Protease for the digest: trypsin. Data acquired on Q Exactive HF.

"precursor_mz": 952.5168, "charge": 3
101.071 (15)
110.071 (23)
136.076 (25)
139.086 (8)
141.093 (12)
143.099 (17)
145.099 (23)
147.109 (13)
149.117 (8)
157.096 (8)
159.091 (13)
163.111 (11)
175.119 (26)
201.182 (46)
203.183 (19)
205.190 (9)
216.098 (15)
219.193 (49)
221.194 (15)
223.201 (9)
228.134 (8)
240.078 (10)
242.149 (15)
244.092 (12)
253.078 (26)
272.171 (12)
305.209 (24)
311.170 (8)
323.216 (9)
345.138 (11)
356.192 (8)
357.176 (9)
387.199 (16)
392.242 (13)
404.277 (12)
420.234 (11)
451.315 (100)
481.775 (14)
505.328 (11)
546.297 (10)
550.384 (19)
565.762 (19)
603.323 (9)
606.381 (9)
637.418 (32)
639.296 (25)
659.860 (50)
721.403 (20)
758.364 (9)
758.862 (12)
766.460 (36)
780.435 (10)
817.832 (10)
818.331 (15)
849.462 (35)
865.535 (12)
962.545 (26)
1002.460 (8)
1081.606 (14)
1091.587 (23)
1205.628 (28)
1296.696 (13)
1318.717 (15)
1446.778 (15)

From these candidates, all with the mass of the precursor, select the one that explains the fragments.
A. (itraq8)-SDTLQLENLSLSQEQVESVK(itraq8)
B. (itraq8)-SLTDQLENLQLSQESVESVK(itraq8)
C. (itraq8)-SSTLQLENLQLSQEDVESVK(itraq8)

The answer is (itraq8)-SLTDQLENLQLSQESVESVK(itraq8), option B.

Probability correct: 99%
Marked peaks:
101.071  Imm-Q
345.138  internal TDQ
356.192  internal NLQ
357.176  internal DQL
392.242  b1
451.315  y1
505.328  b2
550.384  y2
606.381  b3
637.418  y3
721.403  b4
766.460  y4
849.462  b5
865.535  y5
962.545  b6
1081.606  y7
1091.587  b7
1205.628  b8
1296.696  y9
1318.717  b9
1446.778  b10